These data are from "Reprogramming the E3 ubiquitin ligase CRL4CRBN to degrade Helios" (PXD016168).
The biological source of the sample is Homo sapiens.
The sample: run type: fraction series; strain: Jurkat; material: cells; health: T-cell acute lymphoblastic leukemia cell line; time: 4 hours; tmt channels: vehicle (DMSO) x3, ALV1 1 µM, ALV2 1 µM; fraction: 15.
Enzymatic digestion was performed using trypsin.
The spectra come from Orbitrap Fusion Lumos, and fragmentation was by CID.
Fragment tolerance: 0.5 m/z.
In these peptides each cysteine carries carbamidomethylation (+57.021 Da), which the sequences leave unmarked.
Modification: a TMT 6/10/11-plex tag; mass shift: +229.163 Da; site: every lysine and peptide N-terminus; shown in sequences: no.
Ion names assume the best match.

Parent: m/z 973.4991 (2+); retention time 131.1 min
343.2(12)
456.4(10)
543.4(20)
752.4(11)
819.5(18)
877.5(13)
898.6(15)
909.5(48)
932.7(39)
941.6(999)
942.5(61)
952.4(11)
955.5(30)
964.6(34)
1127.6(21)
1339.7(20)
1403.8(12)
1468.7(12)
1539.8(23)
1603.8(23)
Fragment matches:
| m/z | ion |
|---|---|
| 1603.8 | y(14)+ |
| 1127.6 | y(10)+ |
| 543.4 | b(3)+ |
| 819.5 | b(5)+ |
| 877.5 | y(8)+ |
| 343.2 | b(1)+ |
Leading candidate: IAEM[Oxidation]EYSGANSIFLR
Chance of being right: 90%
Also possible: none
Elemental formula: C83[13C]4H137N20[15N]O27S
Calculated mass: 1944.9818 Da
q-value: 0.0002
Protein match: Bystin (BYSL, Q13895)
Location: 329-343
Organism: Homo sapiens
Precursor neutral mass: 1944.984 Da